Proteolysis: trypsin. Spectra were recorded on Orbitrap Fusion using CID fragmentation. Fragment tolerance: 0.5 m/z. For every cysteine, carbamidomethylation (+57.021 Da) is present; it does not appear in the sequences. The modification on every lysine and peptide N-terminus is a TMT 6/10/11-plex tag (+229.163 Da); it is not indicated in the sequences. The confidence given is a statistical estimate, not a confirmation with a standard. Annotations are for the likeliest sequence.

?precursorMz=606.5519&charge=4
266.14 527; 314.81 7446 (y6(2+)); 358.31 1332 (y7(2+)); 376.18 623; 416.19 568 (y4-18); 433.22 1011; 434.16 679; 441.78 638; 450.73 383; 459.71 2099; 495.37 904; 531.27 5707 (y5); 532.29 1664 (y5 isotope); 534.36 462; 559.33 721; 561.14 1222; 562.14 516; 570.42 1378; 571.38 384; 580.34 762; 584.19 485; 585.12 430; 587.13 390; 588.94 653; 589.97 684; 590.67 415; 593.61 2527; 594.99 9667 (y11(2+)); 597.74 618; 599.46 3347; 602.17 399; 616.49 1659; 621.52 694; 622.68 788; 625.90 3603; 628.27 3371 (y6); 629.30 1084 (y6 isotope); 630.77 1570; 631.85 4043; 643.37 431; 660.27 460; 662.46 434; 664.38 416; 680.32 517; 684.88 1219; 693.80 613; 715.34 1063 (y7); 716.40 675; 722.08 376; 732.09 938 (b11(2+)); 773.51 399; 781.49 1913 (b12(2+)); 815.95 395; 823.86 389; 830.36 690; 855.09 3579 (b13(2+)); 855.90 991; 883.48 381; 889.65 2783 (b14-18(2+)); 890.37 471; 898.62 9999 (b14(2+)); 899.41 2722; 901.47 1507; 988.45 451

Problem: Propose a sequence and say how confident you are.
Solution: YGGLHFSDQVEVFSPPGSDR
Chance of being right: 99%

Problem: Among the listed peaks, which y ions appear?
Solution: y5, y6, y7 and y11.

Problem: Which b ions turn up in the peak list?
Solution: b11, b12, b13 and b14.